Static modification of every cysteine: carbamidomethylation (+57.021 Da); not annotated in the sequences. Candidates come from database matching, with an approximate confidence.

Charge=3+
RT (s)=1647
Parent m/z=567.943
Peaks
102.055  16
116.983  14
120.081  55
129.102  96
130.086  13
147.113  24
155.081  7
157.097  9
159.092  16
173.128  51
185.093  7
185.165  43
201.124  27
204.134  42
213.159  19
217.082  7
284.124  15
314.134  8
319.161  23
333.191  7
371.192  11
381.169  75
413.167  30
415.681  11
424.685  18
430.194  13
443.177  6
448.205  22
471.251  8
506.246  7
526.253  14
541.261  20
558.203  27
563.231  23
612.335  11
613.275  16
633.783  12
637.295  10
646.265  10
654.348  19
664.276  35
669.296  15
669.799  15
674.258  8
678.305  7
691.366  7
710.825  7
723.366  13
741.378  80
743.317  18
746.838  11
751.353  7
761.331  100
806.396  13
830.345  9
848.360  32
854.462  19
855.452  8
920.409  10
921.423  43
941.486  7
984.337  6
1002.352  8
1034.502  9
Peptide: SLKPGEELSPTDEN[+0.9840]GK
Conf.: almost certain, 99%
Modifications: deamidation on N14
Formula: C71H116N18O30
Monoisotopic mass: 1700.8105 Da
Intensity explained: 71%
Bonds covered: 11 of 15
Measured neutral mass: 1700.807 Da
Stretches of unproven order: S1-L2, K3-E6
Fragment matches:
147.113 y1
204.134 y2
319.161 y3
448.205 y4
563.231 y5
664.276 y6
761.331 y7
381.169 y7++
848.360 y8
424.685 y8++
751.353 y14++
201.124 b2
612.335 b6
741.378 b7
371.192 b7++
854.462 b8
941.486 b9
471.251 b9++
129.102 y1-H2O
130.086 y1-NH3
430.194 y4-H2O
646.265 y6-H2O
743.317 y7-H2O
830.345 y8-H2O
415.681 y8-H2O++
678.305 y13-H2O++
723.366 b7-H2O
173.128 a2
155.081 PG internal
157.097 SP-CO internal
185.093 SP internal
217.082 TD internal
284.124 PGE internal
314.134 PTD internal
413.167 PGEE internal
443.177 PTDE internal
526.253 PGEEL internal
558.203 PTDEN[+0.9840] internal
102.055 imm(E)

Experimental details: The sample derives from Homo sapiens. Note that fragmentation was by HCD.